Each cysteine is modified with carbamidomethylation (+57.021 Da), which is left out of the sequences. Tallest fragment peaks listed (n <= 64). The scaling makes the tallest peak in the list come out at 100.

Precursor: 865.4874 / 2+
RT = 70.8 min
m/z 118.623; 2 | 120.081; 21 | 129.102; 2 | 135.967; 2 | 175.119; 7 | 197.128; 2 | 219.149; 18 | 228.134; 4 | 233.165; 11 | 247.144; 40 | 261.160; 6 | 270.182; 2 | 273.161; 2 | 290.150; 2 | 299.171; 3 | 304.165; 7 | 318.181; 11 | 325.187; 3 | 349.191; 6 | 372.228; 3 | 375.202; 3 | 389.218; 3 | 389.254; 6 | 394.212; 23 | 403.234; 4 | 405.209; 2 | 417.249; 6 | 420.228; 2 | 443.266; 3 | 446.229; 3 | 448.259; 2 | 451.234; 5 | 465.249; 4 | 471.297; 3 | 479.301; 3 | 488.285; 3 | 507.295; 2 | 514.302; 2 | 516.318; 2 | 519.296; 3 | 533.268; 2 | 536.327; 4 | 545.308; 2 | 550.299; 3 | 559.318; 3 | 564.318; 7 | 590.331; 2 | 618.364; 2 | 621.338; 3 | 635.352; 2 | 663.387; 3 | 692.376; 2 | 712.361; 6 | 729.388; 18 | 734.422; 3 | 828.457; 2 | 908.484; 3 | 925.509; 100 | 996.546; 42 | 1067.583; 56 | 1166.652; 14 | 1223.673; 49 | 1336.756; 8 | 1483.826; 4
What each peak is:
- 120.081: imm. F
- 175.119: y1
- 197.128: internal PV
- 219.149: a2
- 228.134: internal VQ
- 233.165: internal FI-CO
- 247.144: b2
- 261.160: internal FI
- 270.182: internal IGV
- 299.171: internal GVAA
- 318.181: internal FIG
- 325.187: internal PVQ
- 394.212: b3
- 405.209: y3
- 417.249: internal VFIG
- 479.301: a4
- 507.295: b4
- 533.268: y4
- 564.318: b5
- 663.387: b6
- 712.361: y6-NH3
- 729.388: y6
- 734.422: b7
- 828.457: y7
- 908.484: y8-NH3
- 925.509: y8
- 996.546: y9
- 1067.583: y10
- 1166.652: y11
- 1223.673: y12
- 1336.756: y13
- 1483.826: y14
Match: FVFIGVAAPVPVQTER
Chance of being right: 0.99
Chemical formula: C82H128N20O21
Monoisotopic mass: 1728.9563 Da
Precursor mass error: +2.3 ppm
Explained intensity: 83%
Backbone bonds with an ion: 12 of 15
Precursor neutral mass: 1728.960 Da
Order not fixed by the main ion series: F1-V2, P11-V12, T14-E15

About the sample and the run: The peptides come from proteins digested with trypsin. Instrument and fragmentation method: Orbitrap Exploris 480, HCD.